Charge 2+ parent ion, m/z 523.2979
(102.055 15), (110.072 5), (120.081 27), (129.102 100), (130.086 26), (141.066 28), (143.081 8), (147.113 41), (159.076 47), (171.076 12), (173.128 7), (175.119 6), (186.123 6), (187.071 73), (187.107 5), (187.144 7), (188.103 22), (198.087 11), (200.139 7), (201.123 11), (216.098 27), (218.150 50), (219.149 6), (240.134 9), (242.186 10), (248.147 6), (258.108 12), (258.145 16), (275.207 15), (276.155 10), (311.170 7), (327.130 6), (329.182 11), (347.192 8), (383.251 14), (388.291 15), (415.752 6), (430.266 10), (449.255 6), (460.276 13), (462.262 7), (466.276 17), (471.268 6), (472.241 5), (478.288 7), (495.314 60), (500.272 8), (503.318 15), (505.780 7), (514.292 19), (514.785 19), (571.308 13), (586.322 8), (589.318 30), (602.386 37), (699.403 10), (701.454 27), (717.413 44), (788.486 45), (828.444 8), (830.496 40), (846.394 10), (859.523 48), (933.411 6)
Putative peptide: NTLKELEAK
Match confidence: very strong
Alternatives: none
Modified residues: none
Precursor mass error: -0.3 ppm
Intensity explained: 47%
Residues whose order the peaks leave open: none
Ion assignments: 102.055 imm(E); 129.102 y1-H2O; 130.086 y1-NH3; 147.113 y1; 188.103 a2; 198.087 b2-H2O; 200.139 y2-H2O; 201.123 y2-NH3; 216.098 b2; 218.150 y2; 311.170 b3-H2O; 329.182 b3; 347.192 y3; 415.752 y7²⁺; 460.276 y4; 466.276 y8²⁺; 500.272 internal-KELE; 514.292 p-H2O²⁺; 514.785 p-NH3²⁺; 571.308 y5-H2O; 586.322 b5; 589.318 y5; 699.403 b6; 717.413 y6; 828.444 b7; 830.496 y7

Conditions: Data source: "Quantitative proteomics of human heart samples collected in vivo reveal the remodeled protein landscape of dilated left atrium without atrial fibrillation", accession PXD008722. The specimen is from Homo sapiens. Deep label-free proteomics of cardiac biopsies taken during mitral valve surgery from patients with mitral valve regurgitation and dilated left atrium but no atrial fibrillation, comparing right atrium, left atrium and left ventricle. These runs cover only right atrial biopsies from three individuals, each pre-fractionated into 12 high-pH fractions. Experimental condition: material: right atrium biopsy; clinical group: mitral valve regurgitation; fraction: 5. Digestion enzyme: trypsin. Fragmentation was carried out by HCD, with Q Exactive as the instrument.